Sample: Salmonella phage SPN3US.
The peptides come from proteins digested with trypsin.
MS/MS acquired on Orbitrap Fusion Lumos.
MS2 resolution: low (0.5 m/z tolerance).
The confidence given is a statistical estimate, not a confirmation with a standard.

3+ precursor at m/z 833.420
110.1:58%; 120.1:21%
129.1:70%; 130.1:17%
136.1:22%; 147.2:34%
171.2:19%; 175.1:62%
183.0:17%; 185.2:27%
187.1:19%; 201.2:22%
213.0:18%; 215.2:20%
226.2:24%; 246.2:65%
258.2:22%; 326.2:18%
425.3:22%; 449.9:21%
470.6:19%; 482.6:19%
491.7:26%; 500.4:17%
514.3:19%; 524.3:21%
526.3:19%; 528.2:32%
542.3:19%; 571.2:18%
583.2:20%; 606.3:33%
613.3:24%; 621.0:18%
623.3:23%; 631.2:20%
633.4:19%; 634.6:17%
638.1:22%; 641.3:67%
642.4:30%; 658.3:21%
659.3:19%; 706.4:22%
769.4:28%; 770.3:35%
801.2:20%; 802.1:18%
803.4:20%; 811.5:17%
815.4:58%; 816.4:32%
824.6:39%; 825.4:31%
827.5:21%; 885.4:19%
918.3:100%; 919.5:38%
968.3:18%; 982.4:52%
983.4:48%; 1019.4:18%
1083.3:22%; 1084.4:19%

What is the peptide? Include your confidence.
RLEEIKEESSTLTPDM[Oxidation]VVYSR - 99%

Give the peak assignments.
129.1: a1; 641.3: b5; 175.1: y1; 982.4: y8; 770.3: y6; 606.3: y5-NH3; 528.2: b4; 642.4: b5 isotope; 769.4: b6; 491.7: y8^2; 613.3: a5; 623.3: y5; 136.1: imm(Y); 425.3: y3; 524.3: y4; 449.9: b7^2; 827.5: precursor-H2O^3; 514.3: b8^2; 885.4: y7; 542.3: y9^2

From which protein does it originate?
Uncharacterized protein (SPN3US_0250, G5DEZ3), residues 49 to 69.